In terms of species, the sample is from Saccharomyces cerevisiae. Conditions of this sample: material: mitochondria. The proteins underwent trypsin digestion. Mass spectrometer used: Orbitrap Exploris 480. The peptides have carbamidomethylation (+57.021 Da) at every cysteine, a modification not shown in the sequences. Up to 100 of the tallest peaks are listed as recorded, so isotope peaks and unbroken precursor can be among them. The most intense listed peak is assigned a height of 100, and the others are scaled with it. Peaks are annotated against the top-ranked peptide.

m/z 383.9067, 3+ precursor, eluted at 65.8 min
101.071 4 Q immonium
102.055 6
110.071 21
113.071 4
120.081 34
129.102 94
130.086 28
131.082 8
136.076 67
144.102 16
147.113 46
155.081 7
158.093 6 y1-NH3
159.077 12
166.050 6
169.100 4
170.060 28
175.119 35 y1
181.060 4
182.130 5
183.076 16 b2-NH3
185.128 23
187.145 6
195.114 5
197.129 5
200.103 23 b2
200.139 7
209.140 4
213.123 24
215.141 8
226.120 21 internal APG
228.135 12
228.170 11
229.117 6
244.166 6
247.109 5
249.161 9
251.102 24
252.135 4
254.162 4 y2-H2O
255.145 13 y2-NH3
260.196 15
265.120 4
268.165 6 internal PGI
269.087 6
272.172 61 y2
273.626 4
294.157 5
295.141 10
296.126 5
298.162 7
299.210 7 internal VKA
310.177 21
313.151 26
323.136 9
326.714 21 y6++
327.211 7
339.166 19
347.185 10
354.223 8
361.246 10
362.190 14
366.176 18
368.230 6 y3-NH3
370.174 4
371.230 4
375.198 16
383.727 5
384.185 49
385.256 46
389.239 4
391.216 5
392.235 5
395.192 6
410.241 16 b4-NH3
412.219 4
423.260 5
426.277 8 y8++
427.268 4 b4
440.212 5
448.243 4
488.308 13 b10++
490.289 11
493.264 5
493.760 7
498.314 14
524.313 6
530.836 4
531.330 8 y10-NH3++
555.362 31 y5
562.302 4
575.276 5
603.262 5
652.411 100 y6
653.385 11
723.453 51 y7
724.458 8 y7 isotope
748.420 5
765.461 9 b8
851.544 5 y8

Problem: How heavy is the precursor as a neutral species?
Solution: 1148.698 Da, the result of (m/z minus 1.00728) times 3.

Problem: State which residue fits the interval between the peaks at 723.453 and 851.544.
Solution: The match is lysine (K): gap 128.091, residue mass 128.095.

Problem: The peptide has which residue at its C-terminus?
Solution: Arginine (R)

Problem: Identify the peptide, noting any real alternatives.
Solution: AQVKAPGILPR
ID confidence: almost certain, 99%

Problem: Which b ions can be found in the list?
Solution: b2, b4, b8 and b10.

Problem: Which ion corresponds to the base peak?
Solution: The ion observed at m/z 652.411 is y6. It represents the last 6 residues (PGILPR), charge 1+.